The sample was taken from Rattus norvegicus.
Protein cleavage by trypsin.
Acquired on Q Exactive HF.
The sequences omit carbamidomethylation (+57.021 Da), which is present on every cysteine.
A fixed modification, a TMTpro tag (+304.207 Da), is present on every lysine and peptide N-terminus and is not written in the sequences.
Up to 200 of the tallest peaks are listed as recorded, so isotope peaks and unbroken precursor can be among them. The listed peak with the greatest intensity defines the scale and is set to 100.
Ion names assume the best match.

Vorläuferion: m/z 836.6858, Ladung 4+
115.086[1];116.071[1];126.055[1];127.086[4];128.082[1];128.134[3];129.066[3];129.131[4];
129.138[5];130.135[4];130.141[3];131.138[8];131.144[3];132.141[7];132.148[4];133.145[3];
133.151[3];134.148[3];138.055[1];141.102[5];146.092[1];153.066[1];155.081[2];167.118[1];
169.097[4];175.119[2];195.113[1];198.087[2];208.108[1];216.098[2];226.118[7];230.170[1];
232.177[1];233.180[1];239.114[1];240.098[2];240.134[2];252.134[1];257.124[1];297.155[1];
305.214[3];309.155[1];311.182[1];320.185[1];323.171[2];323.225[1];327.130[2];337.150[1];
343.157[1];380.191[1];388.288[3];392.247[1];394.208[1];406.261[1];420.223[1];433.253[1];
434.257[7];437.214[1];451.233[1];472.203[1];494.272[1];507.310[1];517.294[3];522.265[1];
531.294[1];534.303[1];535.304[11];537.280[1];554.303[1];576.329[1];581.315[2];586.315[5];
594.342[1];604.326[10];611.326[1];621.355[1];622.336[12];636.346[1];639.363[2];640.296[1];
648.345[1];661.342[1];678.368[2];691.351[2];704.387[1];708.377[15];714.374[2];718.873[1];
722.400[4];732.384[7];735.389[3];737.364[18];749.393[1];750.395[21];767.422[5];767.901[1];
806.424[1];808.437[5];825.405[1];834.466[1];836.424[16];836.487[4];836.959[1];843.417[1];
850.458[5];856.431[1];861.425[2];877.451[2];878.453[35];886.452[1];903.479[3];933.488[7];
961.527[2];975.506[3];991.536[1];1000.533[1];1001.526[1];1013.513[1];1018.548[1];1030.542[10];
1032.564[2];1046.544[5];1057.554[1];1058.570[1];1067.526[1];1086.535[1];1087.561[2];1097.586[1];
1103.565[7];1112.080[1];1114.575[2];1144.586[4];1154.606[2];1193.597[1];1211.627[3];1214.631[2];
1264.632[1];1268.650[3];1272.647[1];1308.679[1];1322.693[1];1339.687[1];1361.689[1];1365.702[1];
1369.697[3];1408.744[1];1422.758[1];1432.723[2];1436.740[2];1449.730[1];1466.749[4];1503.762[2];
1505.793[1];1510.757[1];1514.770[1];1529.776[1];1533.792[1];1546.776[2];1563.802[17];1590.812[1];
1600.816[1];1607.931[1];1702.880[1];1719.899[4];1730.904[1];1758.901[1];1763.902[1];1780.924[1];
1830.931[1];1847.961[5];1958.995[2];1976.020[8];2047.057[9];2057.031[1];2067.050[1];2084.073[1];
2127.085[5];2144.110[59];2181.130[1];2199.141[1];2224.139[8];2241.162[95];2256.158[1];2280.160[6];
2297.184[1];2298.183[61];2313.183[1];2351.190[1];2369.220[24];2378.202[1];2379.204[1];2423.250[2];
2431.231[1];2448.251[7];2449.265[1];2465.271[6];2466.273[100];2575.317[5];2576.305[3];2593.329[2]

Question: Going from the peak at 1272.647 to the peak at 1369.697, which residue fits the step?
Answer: The two peaks differ by 97.050; this matches proline (P), residue mass 97.053.

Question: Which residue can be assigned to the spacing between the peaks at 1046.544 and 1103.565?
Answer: The difference is 57.021, which corresponds to glycine (G), residue mass 57.021.

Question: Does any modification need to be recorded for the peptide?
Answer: Yes, the peptide is modified: deamidation on Q1.

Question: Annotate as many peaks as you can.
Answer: 175.119 (y1+); 554.303 (y5+); 611.326 (y6+); 708.377 (y7+); 933.488 (y9+); 1030.542 (y10+); 1087.561 (y11+); 1144.586 (y12+); 1272.647 (y13+); 1369.697 (y14+); 1466.749 (y15+); 1563.802 (y16+); 1719.899 (y17+); 1847.961 (y18+); 1976.020 (y19+); 2047.057 (y20+); 2144.110 (y21+); 2241.162 (y22+); 2298.183 (y23+); 2369.220 (y24+); 2466.273 (y25+); 1361.689 (y27++); 434.257 (b1+); 535.304 (b2+); 622.336 (b3+); 750.395 (b4+); 878.453 (b5+); 975.506 (b6+); 1046.544 (b7+); 1103.565 (b8+); 1780.924 (b14+); 537.280 (y5-NH3+); 691.351 (y7-NH3+); 1013.513 (y10-NH3+); 1449.730 (y15-NH3+); 1546.776 (y16-NH3+); 1702.880 (y17-NH3+); 1830.931 (y18-NH3+); 1958.995 (y19-NH3+); 2127.085 (y21-NH3+); 2224.139 (y22-NH3+); 517.294 (b2-H2O+); 604.326 (b3-H2O+); 732.384 (b4-H2O+); 861.425 (b5-NH3+); 1086.535 (b8-NH3+); 1763.902 (b14-NH3+); 406.261 (a1+); 507.310 (a2+); 594.342 (a3+); 722.400 (a4+); 850.458 (a5+); 1018.548 (a7+); 127.086 (int GP-CO); 129.066 (int AG); 141.102 (int PA-CO); 155.081 (int GP); 167.118 (int PP-CO); 169.097 (int PA); 195.113 (int PP); 198.087 (int SQ-H2O); 216.098 (int SQ); 226.118 (int QP); 252.134 (int GPP); 257.124 (int QQ); 297.155 (int QPA); 309.155 (int GGPP); 323.171 (int PPQ); 380.191 (int PPQG); 394.208 (int PPAQ); 420.223 (int PPPQ); 437.214 (int PPQGG); 522.265 (int PPAQQ); 581.315 (int PAQQR); 678.368 (int PPAQQR); 305.214 (whole tag); 128.134 (reporter ion); 129.131 (reporter ion); 129.138 (reporter ion); 130.135 (reporter ion); 130.141 (reporter ion); 131.138 (reporter ion); 131.144 (reporter ion); 132.141 (reporter ion); 132.148 (reporter ion); 133.145 (reporter ion); 133.151 (reporter ion); 134.148 (reporter ion)

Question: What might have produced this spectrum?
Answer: Q[+0.9840]TSQQPAGPPAQQRPPPQGGPPQPGPGPQR
Estimated confidence: 99%